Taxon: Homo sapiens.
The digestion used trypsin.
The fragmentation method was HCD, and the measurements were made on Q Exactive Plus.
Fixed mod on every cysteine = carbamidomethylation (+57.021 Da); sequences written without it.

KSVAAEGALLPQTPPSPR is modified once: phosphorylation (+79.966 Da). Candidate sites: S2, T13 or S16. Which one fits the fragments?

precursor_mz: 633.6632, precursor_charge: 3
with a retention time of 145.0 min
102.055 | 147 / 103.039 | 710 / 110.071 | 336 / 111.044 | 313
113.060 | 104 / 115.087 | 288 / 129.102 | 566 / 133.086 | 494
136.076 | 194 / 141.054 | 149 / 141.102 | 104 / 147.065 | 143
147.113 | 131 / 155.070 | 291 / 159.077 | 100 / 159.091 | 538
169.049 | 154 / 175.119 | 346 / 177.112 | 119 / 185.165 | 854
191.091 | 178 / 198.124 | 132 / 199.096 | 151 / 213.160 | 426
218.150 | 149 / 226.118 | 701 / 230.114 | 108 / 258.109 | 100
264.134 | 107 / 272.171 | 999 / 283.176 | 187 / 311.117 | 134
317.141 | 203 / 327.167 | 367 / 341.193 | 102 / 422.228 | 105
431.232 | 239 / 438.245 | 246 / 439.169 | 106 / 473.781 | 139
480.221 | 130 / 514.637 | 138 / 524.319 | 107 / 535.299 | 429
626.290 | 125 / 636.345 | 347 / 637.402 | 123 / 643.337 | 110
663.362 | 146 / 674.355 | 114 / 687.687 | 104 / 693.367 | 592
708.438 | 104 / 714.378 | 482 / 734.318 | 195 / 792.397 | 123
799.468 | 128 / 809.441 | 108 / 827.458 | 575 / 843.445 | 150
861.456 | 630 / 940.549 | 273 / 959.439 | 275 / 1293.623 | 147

The signal assigned to y5^2 at 317.141 and y3 at 439.169 is compatible with S16 and not with T13. The ions b8 at 714.378, b9 at 827.458 and y8 at 959.439 fit S16 and not S2. The site is S16: KSVAAEGALLPQTPPS(ph)PR.

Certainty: almost certain, 99%
Fragment annotation: 102.06 is immonium E | 175.12 is y1 | 198.12 is b2-H2O | 258.11 is int(AEG) | 272.17 is y2 | 317.14 is y5^2 | 327.17 is int(PQT) | 341.19 is y3-H3PO4 | 431.23 is y8-H3PO4^2 | 438.25 is y4-H3PO4 | 439.17 is y3 | 480.22 is y8^2 | 535.30 is y5-H3PO4 | 636.35 is y6-H3PO4 | 643.34 is b7 | 714.38 is b8 | 734.32 is y6 | 799.47 is a9 | 827.46 is b9 | 861.46 is y8-H3PO4 | 940.55 is b10 | 959.44 is y8